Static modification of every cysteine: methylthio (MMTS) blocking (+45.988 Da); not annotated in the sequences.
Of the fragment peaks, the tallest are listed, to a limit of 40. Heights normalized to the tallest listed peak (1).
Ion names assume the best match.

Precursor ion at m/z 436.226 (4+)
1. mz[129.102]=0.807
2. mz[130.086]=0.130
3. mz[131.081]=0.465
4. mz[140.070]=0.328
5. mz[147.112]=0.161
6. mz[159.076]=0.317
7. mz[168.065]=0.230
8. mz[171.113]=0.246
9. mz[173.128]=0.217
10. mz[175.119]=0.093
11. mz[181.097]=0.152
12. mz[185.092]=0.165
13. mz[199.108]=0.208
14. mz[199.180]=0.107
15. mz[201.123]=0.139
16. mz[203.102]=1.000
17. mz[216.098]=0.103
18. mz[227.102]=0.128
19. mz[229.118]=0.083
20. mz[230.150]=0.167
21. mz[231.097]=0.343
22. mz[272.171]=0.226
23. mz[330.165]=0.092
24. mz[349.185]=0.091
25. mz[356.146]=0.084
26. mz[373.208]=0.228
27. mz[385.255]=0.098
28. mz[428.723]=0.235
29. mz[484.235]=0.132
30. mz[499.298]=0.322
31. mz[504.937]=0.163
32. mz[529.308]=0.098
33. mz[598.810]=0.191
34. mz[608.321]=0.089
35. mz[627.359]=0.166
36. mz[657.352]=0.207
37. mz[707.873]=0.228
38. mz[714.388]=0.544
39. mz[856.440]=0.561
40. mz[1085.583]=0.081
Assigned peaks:
147.11 → y1+ +K
373.21 → y3+ +PE
856.44 → y7+
428.72 → y7++
1085.58 → y9+ +TK
657.35 → y11++ +VE
707.87 → y12++ +T
231.10 → b2+ +TE
129.10 → y1-H2O+
130.09 → y1-NH3+
598.81 → y10-H2O++
203.10 → a2+
330.17 → internal-TVE
356.15 → internal-PEE
Candidate: TEPTVETKPEEKPEK (99%)
Chemical formula: C75H124N18O29 | Calculated monoisotopic mass: 1740.8782 Da | Share of listed intensity explained: 46% | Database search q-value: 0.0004 | Precursor neutral mass: 1740.875 Da | Cleavage: one end was not made by the enzyme

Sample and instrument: Species sampled: Marchantia polymorpha. Protein cleavage by trypsin. Peptides were fragmented with HCD and the spectra were recorded on Orbitrap Exploris 480.